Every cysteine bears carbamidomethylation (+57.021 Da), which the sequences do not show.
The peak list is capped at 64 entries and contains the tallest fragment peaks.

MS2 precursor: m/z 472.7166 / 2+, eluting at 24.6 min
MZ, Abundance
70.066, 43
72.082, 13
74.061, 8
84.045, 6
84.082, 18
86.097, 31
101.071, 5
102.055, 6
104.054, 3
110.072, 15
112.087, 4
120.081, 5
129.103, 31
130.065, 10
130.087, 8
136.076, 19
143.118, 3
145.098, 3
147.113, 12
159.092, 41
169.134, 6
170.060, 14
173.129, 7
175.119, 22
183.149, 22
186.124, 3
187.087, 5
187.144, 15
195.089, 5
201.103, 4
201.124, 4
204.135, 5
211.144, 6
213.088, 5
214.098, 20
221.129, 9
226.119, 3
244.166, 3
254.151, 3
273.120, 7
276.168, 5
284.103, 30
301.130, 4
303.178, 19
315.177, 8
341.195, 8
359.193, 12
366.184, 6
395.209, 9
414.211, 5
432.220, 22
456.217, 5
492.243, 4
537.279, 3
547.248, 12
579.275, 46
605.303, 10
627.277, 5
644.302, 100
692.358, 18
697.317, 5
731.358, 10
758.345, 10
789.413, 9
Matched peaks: 175.119 y1 | 303.178 y2 | 432.220 y3 | 547.248 y4 | 644.302 y5 | 758.345 y6 | 301.130 b2 | 414.211 y3-H2O | 627.277 y5-NH3 | 284.103 b2-NH3 | 70.066 immonium P | 84.045 immonium E-H2O | 101.071 immonium Q | 102.055 immonium E | 112.087 immonium R-NH3 | 159.092 immonium W
Ranking: {"WNPDEQR": "confident, 99%"}
Mods: none
Precursor error: +4.1 ppm
Explained intensity: 41%
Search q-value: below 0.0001
Order not shown by the fragments: none
Probably co-isolated: GVPISSETR (2+), giving 254.151 b3 | 276.168 y2 | 492.243 y4 | 579.275 y5 | 692.358 y6 | 789.413 y7

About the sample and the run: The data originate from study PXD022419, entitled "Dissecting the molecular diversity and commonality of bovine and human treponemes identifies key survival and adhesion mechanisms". Sample conditions: organism: Treponema phagedenis; material: cell pellet. Digestion was done with trypsin. Recorded on Q Exactive.